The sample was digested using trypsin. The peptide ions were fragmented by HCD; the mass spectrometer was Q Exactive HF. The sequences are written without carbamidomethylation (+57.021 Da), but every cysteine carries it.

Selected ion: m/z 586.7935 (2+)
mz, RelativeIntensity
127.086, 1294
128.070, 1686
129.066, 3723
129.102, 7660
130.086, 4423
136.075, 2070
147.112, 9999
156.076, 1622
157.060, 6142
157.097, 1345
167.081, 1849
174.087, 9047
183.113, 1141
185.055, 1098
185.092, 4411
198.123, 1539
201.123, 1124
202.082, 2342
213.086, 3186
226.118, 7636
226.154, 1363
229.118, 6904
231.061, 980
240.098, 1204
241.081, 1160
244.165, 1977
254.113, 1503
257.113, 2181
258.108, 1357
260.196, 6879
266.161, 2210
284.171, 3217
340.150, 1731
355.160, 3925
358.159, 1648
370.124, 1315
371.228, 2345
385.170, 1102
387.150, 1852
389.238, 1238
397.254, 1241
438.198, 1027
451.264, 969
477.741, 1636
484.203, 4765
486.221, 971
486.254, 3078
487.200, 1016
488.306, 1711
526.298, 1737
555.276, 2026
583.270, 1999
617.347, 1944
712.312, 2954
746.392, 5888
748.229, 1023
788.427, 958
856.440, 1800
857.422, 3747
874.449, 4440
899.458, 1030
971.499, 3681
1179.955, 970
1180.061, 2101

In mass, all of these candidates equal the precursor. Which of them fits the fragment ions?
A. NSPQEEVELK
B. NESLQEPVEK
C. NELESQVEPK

Result: A, NSPQEEVELK. Matched ions (b and y): 10 for A, 1 for B and 3 for C.

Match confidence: 0.99
Ions assigned: y1 (147.112) | a2 (174.087) | y1-H2O (129.102) | y2 (260.196) | y6 (746.392) | internal PQEE (484.203) | y7 (874.449) | y1-NH3 (130.086) | internal PQE (355.160) | y7-NH3 (857.422) | y8 (971.499) | y8²⁺ (486.254) | internal PQEEVE (712.312) | y3-H2O (371.228) | b2 (202.082) | internal PQEEV (583.270) | y5 (617.347) | internal QEE (387.150) | y7-H2O (856.440) | internal EEV-H2O (340.150) | y4 (488.306) | internal EEV (358.159) | y8-NH3²⁺ (477.741) | y3 (389.238) | b2-NH3 (185.055) | internal EEVE (487.200) | internal QEEV (486.221)